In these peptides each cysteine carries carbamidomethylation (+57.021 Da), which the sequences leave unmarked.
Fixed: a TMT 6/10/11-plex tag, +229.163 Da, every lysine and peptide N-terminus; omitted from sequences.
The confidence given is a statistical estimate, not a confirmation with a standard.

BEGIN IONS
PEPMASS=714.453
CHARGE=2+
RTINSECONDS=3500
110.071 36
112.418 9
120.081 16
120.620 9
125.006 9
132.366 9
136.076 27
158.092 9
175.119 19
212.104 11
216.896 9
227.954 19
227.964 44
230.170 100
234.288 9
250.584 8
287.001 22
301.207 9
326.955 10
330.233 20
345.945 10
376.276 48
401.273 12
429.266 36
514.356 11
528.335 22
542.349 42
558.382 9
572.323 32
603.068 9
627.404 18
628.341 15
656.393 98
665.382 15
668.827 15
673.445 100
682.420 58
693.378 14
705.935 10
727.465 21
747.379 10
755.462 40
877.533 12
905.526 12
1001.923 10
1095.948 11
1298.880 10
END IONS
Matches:
  GAAINVPTVK: 95%
Mods: only the fixed ones | Molecular formula: C59[13C]8H116N14[15N]2O17 | Matched intensity: 50% | Bond coverage: 5 of 9 | From protein: Guanylate kinase-associated protein mars (mars, Q7K3L1)
Marked peaks:
* 230.17 = cleaved tag
* 330.23 = a2
* 376.28 = y1
* 401.27 = a3
* 429.27 = b3
* 514.36 = a4
* 542.35 = b4
* 558.38 = y3-H2O
* 656.39 = b5
* 673.45 = y4
* 705.94 = precursor-NH3++
* 727.47 = a6
* 755.46 = b6

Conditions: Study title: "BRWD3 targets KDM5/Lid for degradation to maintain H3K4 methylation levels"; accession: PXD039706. The sample was sourced from Drosophila melanogaster. The sample: material: embryos; time: 18-24 h after egg laying; extract: anti-HA immunoprecipitation; mixed conditions: BRWD3-HA IP and Oregon-R control IP, 3 replicates each. The proteins had been digested by trypsin. Spectra were recorded on Orbitrap Fusion using HCD fragmentation.